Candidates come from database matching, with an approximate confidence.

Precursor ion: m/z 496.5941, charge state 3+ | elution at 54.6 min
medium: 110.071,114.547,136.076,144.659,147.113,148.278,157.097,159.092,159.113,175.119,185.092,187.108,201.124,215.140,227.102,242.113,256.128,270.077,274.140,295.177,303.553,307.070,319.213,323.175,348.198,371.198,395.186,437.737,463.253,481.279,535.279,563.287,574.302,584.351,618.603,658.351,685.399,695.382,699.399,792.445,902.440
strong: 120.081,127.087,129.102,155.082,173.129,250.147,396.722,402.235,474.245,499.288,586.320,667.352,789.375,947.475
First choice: GPSVSIPELSPPGTK plus a sodium ion in place of a proton (+21.982 Da), site not determined 90%
Observed mass: 1486.760 Da
What each peak is:
mz,ion
499.288,y5
127.087,a2
250.147,y5^2
129.102,y1-H2O
947.475,y9
586.320,y6
789.375,b8
667.352,y13^2
402.235,y4
474.245,y9^2
173.129,internal SI-CO
155.082,b2
274.140,internal SVS
201.124,internal SI
159.113,internal SV-CO
574.302,y11^2
481.279,y5-H2O
185.092,internal PS
256.128,internal PGT
157.097,internal PS-CO
699.399,y7
187.108,internal SV
147.113,y1
658.351,y13-H2O^2
242.113,b3
323.175,b4-H2O

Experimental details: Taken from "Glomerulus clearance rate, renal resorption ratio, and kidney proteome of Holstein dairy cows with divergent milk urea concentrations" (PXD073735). Source species: Bos taurus. Conditions of this sample: strain: German Holstein; material: kidney cortex and medulla; medium: total mixed ration, 15% crude protein. Proteolytic enzyme: trypsin. Instrument | Q Exactive HF.